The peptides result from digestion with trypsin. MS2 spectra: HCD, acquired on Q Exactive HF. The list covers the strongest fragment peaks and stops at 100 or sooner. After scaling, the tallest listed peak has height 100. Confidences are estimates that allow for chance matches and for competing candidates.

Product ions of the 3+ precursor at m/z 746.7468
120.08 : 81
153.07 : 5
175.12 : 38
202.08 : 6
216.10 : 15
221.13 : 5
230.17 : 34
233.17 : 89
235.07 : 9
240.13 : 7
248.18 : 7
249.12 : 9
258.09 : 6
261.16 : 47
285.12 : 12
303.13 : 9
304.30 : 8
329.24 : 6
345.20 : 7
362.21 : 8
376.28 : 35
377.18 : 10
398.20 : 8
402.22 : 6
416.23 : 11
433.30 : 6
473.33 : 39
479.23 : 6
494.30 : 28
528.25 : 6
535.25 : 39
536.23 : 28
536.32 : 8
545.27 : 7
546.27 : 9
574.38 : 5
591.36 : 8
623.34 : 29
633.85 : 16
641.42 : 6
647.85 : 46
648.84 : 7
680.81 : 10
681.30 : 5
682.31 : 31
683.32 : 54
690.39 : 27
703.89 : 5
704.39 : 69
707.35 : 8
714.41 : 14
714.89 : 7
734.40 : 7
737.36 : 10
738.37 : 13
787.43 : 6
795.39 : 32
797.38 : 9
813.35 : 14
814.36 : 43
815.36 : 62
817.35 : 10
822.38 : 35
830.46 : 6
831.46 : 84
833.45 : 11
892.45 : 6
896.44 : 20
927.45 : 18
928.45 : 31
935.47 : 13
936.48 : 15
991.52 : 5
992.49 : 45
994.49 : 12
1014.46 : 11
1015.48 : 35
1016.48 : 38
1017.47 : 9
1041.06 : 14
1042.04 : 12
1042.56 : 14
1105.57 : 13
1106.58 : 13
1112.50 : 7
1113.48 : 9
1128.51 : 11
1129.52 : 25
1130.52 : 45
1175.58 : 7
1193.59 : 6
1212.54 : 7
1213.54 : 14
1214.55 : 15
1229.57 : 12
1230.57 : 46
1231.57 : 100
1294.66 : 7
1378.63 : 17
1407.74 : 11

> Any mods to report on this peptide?
Yes, it is modified: a TMT 6/10/11-plex tag on the N-terminus, a TMT 6/10/11-plex tag on K4, carbamidomethylation on C6, carbamidomethylation on C10 and a TMT 6/10/11-plex tag on K13.

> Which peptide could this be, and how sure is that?
[+229.1629]-GDLK[+229.1629]DC[+57.0215]FIPC[+57.0215]TPK[+229.1629] (confident)

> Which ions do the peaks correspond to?
  120.08 imm F
  230.17 tag ion
  376.28 y1
  402.22 b2
  416.23 y5(2+)
  473.33 y2
  494.30 b5(2+)
  574.38 y3
  647.85 b7(2+)
  704.39 b8(2+)
  734.40 y4
  831.46 y5